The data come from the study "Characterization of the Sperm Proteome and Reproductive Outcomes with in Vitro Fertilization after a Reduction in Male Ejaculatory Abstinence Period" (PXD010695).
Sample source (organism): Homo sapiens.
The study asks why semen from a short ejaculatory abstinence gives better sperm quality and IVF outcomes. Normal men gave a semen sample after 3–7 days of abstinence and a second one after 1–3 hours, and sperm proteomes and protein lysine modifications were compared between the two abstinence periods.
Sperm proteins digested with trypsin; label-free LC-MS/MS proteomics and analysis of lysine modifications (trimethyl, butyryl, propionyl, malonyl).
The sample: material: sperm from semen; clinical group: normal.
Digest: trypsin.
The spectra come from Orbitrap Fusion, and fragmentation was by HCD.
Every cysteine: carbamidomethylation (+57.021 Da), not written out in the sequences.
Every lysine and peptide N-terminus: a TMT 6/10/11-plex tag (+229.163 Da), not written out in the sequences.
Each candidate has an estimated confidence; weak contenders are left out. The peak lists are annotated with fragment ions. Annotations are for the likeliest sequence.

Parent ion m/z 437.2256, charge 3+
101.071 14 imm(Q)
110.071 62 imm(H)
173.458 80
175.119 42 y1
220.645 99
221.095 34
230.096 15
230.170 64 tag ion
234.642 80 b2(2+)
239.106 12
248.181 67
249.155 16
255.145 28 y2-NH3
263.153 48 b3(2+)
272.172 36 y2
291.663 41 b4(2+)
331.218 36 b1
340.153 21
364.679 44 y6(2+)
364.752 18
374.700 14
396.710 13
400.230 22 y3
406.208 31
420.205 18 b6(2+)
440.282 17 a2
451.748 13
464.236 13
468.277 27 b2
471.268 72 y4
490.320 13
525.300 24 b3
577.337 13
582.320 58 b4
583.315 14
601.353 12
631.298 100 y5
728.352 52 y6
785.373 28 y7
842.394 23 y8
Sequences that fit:
#1 THGGPCAQPR (99%)
Molecular formula: C51[13C]4H89N18[15N]O16S | Calculated monoisotopic mass: 1308.6560 Da | Explained intensity: 65% | Cleavages seen: 9 of 9 | From protein: Stabilizer of axonemal microtubules 3 (SAXO3, A0A1B0GTJ6) | Residues: 86-95 | Species: Homo sapiens | Measured neutral mass: 1308.655 Da | Residues the ladder does not order: none